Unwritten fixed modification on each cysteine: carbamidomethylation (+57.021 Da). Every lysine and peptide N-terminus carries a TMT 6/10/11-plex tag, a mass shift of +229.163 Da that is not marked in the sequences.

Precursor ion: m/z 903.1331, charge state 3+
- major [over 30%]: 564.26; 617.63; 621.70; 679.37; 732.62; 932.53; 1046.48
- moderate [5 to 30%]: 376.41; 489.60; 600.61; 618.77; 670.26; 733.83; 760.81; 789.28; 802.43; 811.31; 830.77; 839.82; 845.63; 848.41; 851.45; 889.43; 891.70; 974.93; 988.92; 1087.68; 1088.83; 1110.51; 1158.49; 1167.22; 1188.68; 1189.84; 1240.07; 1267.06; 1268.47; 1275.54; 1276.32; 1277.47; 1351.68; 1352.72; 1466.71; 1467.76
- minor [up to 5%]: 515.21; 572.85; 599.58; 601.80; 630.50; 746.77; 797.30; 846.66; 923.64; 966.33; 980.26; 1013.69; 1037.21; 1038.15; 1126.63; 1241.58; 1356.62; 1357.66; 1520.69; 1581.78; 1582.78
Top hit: YKTCDDDYTGQGIDQLK
Posterior probability: 99%
Theoretical neutral mass: 2706.3779 Da
Precursor error: -0.2 ppm
Cleavages seen: 11 of 16
Protein: Thymidylate synthase (CDC21, P06785)
Precursor neutral mass: 2706.377 Da
Peaks accounted for: [(376.41, "y1"), (489.60, "y2"), (617.63, "y3"), (732.62, "y4"), (845.63, "y5"), (1087.68, "y8"), (1188.68, "y9"), (1351.68, "y10"), (1466.71, "y11"), (1581.78, "y12"), (1126.63, "b5"), (564.26, "b5++"), (1241.58, "b6"), (621.70, "b6++"), (1356.62, "b7"), (760.81, "b8++"), (811.31, "b9++"), (839.82, "b10++"), (988.92, "b13++"), (1046.48, "b14++"), (1110.51, "b15++"), (599.58, "y3-H2O"), (600.61, "y3-NH3"), (1013.69, "y7-NH3"), (1037.21, "b14-H2O++"), (601.80, "y3-NH3 isotope"), (618.77, "y3 isotope"), (846.66, "y5 isotope"), (1088.83, "y8 isotope"), (1189.84, "y9 isotope"), (1352.72, "y10 isotope"), (1357.66, "b7 isotope"), (1467.76, "y11 isotope"), (1582.78, "y12 isotope")]

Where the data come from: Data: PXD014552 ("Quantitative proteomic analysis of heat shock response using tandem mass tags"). The sample comes from Saccharomyces cerevisiae. Recorded for this sample: run type: fraction series; method: TMT 2-plex, multinotch SPS-MS3, Orbitrap Fusion; fraction: super-fraction 3. The fragment scans are low resolution (about ±0.5 m/z).